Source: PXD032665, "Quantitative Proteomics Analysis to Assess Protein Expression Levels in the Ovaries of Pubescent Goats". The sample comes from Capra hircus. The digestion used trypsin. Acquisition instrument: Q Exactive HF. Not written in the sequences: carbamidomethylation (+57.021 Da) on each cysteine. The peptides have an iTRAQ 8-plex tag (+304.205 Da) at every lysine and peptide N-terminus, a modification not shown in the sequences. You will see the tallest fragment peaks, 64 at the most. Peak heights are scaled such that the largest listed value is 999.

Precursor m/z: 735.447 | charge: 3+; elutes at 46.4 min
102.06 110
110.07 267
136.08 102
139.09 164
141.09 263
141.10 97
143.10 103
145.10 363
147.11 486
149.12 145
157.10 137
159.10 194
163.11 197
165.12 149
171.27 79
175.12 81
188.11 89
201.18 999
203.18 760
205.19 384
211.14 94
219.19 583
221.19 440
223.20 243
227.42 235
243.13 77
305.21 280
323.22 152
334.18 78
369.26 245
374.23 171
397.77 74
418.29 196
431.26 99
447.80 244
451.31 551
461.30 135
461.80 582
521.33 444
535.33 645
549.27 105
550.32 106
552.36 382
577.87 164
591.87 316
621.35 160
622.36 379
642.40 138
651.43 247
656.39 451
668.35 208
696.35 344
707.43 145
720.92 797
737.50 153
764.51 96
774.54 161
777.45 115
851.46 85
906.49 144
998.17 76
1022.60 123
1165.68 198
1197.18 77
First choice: KGQFIEELVTK, probability 99%
Modified residues: only the fixed ones | Matched intensity: 32% | Bonds covered: 10 of 10 | Protein match: Activating signal cointegrator 1 (TRIP4, A0A452FVS7) | Position in protein: 60-70 | Protein's organism: Capra hircus | Neutral mass: 2203.319 Da
Assignments: 720.92 -> b7++; 535.33 -> b4++; 461.80 -> b3++; 451.31 -> y1; 656.39 -> b6++; 552.36 -> y2; 591.87 -> b5++; 305.21 -> intact tag; 651.43 -> y3; 369.26 -> b1++; 737.50 -> b1; 1022.60 -> y6; 777.45 -> b8++; 102.06 -> immonium E; 764.51 -> y4; 397.77 -> b2++